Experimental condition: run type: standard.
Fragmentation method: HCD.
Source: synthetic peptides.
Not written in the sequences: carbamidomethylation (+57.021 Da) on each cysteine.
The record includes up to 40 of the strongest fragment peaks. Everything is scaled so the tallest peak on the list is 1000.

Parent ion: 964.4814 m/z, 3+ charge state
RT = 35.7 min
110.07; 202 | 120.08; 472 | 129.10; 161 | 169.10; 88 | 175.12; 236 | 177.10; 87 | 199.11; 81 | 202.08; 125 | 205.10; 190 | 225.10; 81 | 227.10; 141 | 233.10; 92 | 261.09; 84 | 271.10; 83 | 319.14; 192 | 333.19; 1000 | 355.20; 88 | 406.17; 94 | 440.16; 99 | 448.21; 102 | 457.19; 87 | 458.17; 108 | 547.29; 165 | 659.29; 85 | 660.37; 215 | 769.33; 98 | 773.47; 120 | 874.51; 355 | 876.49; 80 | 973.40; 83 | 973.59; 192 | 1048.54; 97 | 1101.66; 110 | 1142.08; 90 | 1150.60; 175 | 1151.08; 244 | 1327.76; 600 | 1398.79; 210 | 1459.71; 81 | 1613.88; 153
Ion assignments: 175.12 = y1 +R | 333.19 = y3 +GT | 448.21 = y4 +D | 547.29 = y5 +V | 660.37 = y6 +L | 773.47 = y7 +L | 874.51 = y8 +T | 1101.66 = y10 +KV | 1327.76 = y12 +PE | 1398.79 = y13 +A | 1613.88 = y15 +SQ | 1048.54 = y20²⁺ | 1150.60 = y22²⁺ +GF | 205.10 = b2 +FG | 319.14 = b3 +N | 406.17 = b4 +S | 1142.08 = y22-NH3²⁺ | 177.10 = a2 | 169.10 = int(AP) | 199.11 = int(PE-CO) | 202.08 = int(NS) | 225.10 = int(SH) | 227.10 = int(PE) | 355.20 = int(PEK) | 110.07 = imm(H) | 120.08 = imm(F)
Plausible peptides:
- FGNSSVGFGSNSHSQAPEKVTLLVDGTR, near certain, 99%
Formula: C124H195N37O43; Matched intensity: 78%; Bonds covered: 16 of 27; Neutral mass: 2890.422 Da